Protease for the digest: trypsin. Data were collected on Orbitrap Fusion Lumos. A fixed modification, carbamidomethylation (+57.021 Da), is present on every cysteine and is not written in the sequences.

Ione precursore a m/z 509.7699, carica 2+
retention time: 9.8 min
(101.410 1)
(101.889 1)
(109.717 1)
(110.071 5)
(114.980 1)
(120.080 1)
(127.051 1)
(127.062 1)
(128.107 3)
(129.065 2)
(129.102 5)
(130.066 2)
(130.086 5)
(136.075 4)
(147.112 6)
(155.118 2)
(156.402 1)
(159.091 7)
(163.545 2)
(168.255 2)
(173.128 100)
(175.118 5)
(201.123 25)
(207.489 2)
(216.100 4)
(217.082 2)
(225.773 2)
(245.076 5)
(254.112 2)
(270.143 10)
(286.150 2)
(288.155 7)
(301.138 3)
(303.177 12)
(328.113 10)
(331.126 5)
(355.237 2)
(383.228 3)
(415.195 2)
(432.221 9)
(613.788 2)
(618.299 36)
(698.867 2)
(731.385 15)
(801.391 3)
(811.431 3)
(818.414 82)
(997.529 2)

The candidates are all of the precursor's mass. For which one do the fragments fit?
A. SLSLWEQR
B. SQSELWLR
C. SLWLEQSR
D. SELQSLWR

A - SLSLWEQR. b and y ion matches: 8 for A, 2 for B, 3 for C and 2 for D.

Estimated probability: 0.99
Fragment ions: y1 175.118 | y2 303.177 | y3 432.221 | y4 618.299 | y5 731.385 | y6 818.414 | b2 201.123 | b3 288.155 | y2-NH3 286.150 | y3-NH3 415.195 | y4-NH3(2+) 301.138 | y6-NH3 801.391 | b3-H2O 270.143 | b4-H2O 383.228 | a2 173.128 | immonium W 159.091